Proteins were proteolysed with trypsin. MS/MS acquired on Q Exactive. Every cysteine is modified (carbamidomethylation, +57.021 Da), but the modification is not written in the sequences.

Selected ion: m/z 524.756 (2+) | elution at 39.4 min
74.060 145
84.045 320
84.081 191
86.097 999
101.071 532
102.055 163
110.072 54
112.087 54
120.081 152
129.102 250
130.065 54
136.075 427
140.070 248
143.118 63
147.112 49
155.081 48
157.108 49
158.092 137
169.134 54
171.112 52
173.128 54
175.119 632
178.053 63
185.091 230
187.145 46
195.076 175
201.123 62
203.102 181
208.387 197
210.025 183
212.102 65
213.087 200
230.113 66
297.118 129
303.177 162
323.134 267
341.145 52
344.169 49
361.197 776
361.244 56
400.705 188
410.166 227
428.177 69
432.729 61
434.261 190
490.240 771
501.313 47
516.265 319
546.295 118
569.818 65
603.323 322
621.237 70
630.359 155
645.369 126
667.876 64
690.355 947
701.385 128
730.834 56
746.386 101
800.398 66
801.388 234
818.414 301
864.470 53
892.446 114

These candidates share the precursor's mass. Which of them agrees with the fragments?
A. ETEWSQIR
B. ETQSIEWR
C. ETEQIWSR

Answer: B
Matches (b and y ions) = 2 for A, 6 for B and 2 for C.

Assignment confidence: very strong
Peaks accounted for: 74.060 [T immonium], 84.045 [E-H2O immonium], 86.097 [L/I immonium], 101.071 [Q immonium], 102.055 [a1], 112.087 [R-NH3 immonium], 157.108 [y1-H2O], 158.092 [y1-NH3], 173.128 [int SI-CO], 175.119 [y1], 201.123 [int SI], 203.102 [a2], 212.102 [int TQ-H2O], 213.087 [b2-H2O], 230.113 [int TQ], 341.145 [b3-H2O], 344.169 [y2-NH3], 361.197 [y2], 400.705 [y6-H2O^2], 428.177 [b4-H2O], 490.240 [y3], 603.323 [y4], 690.355 [y5], 800.398 [y6-H2O], 801.388 [y6-NH3], 818.414 [y6]